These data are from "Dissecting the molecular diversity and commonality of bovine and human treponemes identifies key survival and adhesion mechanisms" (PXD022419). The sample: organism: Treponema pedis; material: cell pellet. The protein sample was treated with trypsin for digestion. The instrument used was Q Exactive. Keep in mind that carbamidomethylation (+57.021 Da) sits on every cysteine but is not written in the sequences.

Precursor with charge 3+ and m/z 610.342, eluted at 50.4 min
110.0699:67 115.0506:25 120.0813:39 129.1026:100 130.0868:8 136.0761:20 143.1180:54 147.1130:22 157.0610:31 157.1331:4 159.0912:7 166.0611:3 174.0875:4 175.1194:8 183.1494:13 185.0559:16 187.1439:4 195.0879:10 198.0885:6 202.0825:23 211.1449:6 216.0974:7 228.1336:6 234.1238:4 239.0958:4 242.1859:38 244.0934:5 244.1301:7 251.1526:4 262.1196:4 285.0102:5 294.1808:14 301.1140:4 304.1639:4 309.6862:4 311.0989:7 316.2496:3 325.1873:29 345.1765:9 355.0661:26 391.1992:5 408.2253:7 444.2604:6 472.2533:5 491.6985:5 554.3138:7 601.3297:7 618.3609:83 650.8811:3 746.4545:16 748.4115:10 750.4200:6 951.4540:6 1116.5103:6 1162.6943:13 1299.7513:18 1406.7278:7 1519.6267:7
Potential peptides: {"SNGSALHGFVLKPLNFK": "99%"}
Calculated monoisotopic mass: 1827.9996 Da
Share of listed intensity explained: 57%
Assignments:
- 110.07: imm H
- 120.08: imm F
- 129.10: y1-H2O
- 130.09: y1-NH3
- 147.11: y1
- 174.09: a2
- 185.06: b2-NH3
- 198.09: internal GSA-H2O
- 202.08: b2
- 216.10: internal GSA
- 294.18: y2
- 304.16: internal GFV
- 309.69: y5++
- 325.19: internal PLN
- 391.20: y3-NH3
- 408.23: y3
- 472.25: internal PLNF
- 601.33: y5-NH3
- 618.36: y5
- 746.45: y6
- 1162.69: y10
- 1299.75: y11